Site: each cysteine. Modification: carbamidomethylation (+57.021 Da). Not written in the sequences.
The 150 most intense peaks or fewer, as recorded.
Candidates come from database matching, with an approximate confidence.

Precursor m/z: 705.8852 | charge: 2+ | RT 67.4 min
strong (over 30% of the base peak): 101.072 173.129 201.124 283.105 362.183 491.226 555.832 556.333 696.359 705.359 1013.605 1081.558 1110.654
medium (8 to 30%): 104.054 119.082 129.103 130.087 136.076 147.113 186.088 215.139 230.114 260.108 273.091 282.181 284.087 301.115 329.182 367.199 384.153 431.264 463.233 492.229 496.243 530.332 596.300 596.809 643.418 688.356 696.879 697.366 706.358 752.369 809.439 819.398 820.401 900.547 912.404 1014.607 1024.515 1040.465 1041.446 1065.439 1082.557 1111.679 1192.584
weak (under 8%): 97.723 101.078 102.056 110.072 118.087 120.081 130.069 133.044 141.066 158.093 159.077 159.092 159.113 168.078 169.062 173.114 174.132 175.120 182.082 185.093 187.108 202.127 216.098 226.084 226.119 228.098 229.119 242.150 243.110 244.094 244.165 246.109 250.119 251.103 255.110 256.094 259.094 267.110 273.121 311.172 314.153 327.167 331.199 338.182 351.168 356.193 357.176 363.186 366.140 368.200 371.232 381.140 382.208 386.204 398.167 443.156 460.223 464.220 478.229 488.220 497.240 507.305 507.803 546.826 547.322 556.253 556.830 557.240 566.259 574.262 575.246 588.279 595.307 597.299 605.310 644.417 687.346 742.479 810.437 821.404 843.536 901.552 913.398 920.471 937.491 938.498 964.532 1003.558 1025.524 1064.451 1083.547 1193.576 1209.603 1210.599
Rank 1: QGDPP[Oxidation]GTVIVGNIK
Est. probability: 90%
Molecular formula: C61H103N17O21 | Theoretical neutral mass: 1409.7514 Da | Precursor mass error: +3.1 ppm | Share of listed intensity explained: 33% | Source protein: Laminin G domain-containing protein (NEMVEDRAFT_v1g205490, A7S1U8) | Location: 262-275 | Observed mass: 1409.756 Da | Residues whose order the peaks leave open: Q1-G2, G11-I13
Peak labels: 101.072 a1+, 129.103 y1-H2O+, 130.087 y1-NH3+, 147.113 y1+, 158.093 a2+, 168.078 b2-H2O+, 169.062 b2-NH3+, 186.088 b2+, 273.121 a3+, 283.105 b3-H2O+, 284.087 b3-NH3+, 301.115 b3+, 371.232 internal GTVI, 381.140 b4-NH3+, 398.167 b4+, 431.264 y4+, 507.305 y10++, 507.803 y10++ M+1, 530.332 y5+, 546.826 y11-H2O++, 555.832 y11++, 556.333 y11++ M+1, 556.830 y11++ M+2, 643.418 y6+, 644.417 y6+ M+1, 696.879 prec-H2O++, 742.479 y7+, 843.536 y8+, 900.547 y9+, 901.552 y9+ M+1, 1013.605 y10+, 1014.607 y10+ M+1, 1110.654 y11+

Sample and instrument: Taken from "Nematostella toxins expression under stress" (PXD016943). Sample source (organism): Nematostella vectensis. The proteins were cleaved with trypsin. Instrument used: Q Exactive. Fragmentation used: HCD.